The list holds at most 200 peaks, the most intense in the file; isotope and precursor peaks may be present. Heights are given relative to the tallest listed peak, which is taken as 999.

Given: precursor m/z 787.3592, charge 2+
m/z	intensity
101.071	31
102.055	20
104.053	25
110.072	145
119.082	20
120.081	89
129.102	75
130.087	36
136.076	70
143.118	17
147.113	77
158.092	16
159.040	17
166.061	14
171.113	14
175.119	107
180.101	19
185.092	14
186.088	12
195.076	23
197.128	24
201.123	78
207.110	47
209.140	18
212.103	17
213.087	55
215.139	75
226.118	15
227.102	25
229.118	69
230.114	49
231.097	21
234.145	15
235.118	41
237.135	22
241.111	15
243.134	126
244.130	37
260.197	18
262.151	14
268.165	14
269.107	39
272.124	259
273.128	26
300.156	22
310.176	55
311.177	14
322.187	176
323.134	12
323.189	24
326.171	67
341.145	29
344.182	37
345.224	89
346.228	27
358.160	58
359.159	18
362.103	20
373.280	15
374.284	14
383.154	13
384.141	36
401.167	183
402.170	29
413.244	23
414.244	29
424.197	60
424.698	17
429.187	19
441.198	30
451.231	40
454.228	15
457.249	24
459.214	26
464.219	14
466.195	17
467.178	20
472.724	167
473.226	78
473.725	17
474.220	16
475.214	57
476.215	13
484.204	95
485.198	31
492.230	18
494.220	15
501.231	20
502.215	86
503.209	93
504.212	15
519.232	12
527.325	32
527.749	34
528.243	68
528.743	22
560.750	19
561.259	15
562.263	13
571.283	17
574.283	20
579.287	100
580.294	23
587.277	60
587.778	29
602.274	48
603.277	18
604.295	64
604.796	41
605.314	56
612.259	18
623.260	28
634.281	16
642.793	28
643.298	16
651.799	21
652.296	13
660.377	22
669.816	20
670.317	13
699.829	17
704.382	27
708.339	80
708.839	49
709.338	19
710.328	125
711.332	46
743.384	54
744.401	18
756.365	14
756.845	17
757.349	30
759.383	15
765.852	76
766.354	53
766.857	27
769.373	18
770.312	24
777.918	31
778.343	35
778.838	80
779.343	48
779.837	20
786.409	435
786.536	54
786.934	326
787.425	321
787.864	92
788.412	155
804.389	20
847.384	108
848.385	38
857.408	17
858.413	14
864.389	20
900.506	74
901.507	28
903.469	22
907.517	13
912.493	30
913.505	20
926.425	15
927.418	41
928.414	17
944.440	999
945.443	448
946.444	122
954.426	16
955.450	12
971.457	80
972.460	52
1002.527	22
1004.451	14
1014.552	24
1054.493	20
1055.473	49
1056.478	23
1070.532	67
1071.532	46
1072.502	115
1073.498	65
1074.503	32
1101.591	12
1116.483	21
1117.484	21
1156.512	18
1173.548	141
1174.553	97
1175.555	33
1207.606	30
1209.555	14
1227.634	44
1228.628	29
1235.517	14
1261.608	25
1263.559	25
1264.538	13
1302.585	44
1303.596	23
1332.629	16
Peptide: [+43.0058]-DLETQPHMQEFR
Conf.: 99%
Chemical formula: C66H100N20O23S | Precursor mass error: +3.0 ppm | Matched intensity: 53% | Bonds covered: 11 of 11 | Protein match: Prolyl 3-hydroxylase 1 (P3H1, Q32P28) | Residues: 199-210 | Precursor neutral mass: 1572.704 Da
Assigned peaks:
175.119 y1
322.187 y2
451.231 y3
579.287 y4
710.328 y5
847.384 y6
424.197 y6^2
944.440 y7
472.724 y7^2
1072.502 y8
1173.548 y9
587.277 y9^2
1302.585 y10
651.799 y10^2
708.339 y11^2
159.040 b1
272.124 b2
401.167 b3
502.215 b4
864.389 b7
158.092 y1-NH3
926.425 y7-H2O
927.418 y7-NH3
1054.493 y8-H2O
1055.473 y8-NH3
527.749 y8-H2O^2
528.243 y8-NH3^2
1156.512 y9-NH3
642.793 y10-H2O^2
699.829 y11-NH3^2
383.154 b3-H2O
484.204 b4-H2O
612.259 b5-H2O
244.130 a2
474.220 a4
778.838 precursor-NH3^2
212.103 internal TQ-H2O
213.087 internal ET-H2O
226.118 internal QP
230.114 internal TQ
231.097 internal ET
235.118 internal PH
241.111 internal HM-CO
269.107 internal HM
326.171 internal LET-H2O
344.182 internal LET
494.220 internal QPHM
623.260 internal PHMQE
101.071 Imm-Q
102.055 Imm-E
104.053 Imm-M
110.072 Imm-H
120.081 Imm-F
273.128 b2 13C
323.189 y2 13C
402.170 b3 13C
424.698 y6^2 13C
473.226 y7^2 13C
473.725 y7^2 13C2
528.743 y8-NH3^2 13C
580.294 y4 13C
587.778 y9^2 13C
643.298 y10-H2O^2 13C
652.296 y10^2 13C
708.839 y11^2 13C
709.338 y11^2 13C2
711.332 y5 13C
779.343 precursor-NH3^2 13C
779.837 precursor-NH3^2 13C2
848.385 y6 13C
928.414 y7-NH3 13C
945.443 y7 13C
946.444 y7 13C2
1056.478 y8-NH3 13C
1073.498 y8 13C
1074.503 y8 13C2
1174.553 y9 13C
1175.555 y9 13C2
1303.596 y10 13C
Likely also present: ELASC[+57.0215]NPVVLEESK (2+, m/z 787.89): y1 147.113, y2 234.145, b2 243.134, y4 492.230, y5 605.314, y6 704.382, y8 900.506, y9 1014.552, y11 1261.608

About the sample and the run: The sample was taken from Homo sapiens. Recorded for this sample: material: cell line; strain: KURAMOCHI. Proteins were proteolysed with trypsin. Fragmentation | HCD.